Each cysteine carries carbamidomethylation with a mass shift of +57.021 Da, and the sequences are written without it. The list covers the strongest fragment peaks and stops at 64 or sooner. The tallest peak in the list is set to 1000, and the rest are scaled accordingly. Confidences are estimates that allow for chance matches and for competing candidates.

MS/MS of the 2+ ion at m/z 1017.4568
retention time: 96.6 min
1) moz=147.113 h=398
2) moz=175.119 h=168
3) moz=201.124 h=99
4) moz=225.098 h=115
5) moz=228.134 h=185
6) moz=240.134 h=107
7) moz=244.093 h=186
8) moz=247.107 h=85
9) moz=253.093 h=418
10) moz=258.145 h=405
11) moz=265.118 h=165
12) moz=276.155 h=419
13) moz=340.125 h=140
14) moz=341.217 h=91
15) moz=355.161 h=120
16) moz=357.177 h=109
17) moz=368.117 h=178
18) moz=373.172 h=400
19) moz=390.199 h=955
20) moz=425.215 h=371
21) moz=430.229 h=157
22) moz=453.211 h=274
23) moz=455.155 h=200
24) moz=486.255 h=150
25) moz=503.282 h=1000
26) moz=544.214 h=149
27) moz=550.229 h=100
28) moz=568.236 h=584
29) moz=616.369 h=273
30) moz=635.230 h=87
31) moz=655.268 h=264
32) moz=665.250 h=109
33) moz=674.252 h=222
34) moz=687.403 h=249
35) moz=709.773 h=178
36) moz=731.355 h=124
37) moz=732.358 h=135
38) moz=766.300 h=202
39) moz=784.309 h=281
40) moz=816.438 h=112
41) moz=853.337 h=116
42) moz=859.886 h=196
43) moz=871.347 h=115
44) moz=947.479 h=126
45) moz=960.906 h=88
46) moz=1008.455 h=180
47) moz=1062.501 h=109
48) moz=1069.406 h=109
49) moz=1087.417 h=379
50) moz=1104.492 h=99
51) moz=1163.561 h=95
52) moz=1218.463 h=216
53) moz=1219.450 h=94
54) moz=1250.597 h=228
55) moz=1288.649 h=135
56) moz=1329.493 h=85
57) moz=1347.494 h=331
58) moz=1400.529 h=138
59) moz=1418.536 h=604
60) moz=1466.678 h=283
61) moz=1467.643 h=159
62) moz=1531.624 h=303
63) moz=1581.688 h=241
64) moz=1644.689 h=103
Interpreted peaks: y4 at 503.28; y3 at 390.20; b13 at 1418.54; b5 at 568.24; y2 at 276.16; DH internal at 253.09; y2-H2O at 258.15; y3-NH3 at 373.17; y1 at 147.11; b10 at 1087.42; a4 at 425.22; b12 at 1347.49; b14 at 1531.62; y13 at 1466.68; b7 at 784.31; b4 at 453.21; y5 at 616.37; b6 at 655.27; y6 at 687.40; y14 at 1581.69; y11 at 1250.60; b12++ at 674.25; b11 at 1218.46; b14++ at 766.30; SDHD internal at 455.16; y15++ at 859.89; NE internal at 244.09; LN internal at 228.13; prec-H2O++ at 1008.46; b13++ at 709.77; DHD internal at 368.12; y4-NH3 at 486.26; b10++ at 544.21; SDH internal at 340.13; b13-H2O at 1400.53; y8 at 947.48; b8-H2O at 853.34; DH-CO internal at 225.10; b8 at 871.35; y7 at 816.44; LNE internal at 357.18; b12-H2O++ at 665.25; y9 at 1062.50; b10-H2O at 1069.41; b15 at 1644.69; b5-H2O at 550.23; b2 at 201.12; y10 at 1163.56; ILN internal at 341.22; y17++ at 960.91; b12-H2O at 1329.49
Suggested sequence: LSDHDSESTDMEAILNEK - 99%
Mods: none
Calculated mass: 2032.8895 Da
Intensity explained: 89%
Measured neutral mass: 2032.899 Da

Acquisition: Species listed for the study: Caenorhabditis elegans and Homo sapiens. Peptides were produced with trypsin as the protease. Run on Q Exactive HF, fragmented with HCD.